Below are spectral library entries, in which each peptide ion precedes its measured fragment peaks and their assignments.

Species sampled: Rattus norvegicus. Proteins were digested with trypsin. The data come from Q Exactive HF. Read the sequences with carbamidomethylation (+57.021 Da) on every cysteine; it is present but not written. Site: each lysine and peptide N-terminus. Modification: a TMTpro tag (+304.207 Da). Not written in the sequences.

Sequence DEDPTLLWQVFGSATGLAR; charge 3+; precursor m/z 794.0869
110.071	59	?
120.081	331	imm F
136.076	119	?
159.092	582	imm W
172.072	108	?
175.119	144	y1
181.097	71	?
200.139	49	?
230.170	53	?
251.204	56	?
257.161	90	?
272.174	49	?
285.156	402	?
298.119	133	?
300.171	49	?
305.215	97	whole tag
315.145	145	?
323.226	51	?
348.257	692	?
366.268	115	?
384.224	137	?
416.262	50	y4
418.299	50	?
420.241	81	b1
446.234	48	?
448.771	68	?
451.320	218	?
517.309	80	y5
548.375	81	?
549.285	57	b2
588.347	85	y6
597.337	53	?
664.311	898	b3
675.380	48	y7
676.380	84	?
682.374	85	?
732.400	169	y8
733.403	349	?
752.396	65	?
799.482	61	?
818.383	63	?
834.419	70	a5
844.401	200	b5-H2O
845.404	571	?
862.409	169	b5
863.413	440	?
879.466	182	y9
880.471	740	?
896.536	85	?
932.471	54	?
948.503	107	?
958.488	209	?
975.497	165	b6
976.498	360	?
978.536	104	y10
979.541	471	?
993.589	999	?
1061.587	64	?
1089.582	684	?
1092.668	64	?
1107.599	357	?
1206.700	161	?
1275.663	89	?
1293.680	206	?
Certainty: 99%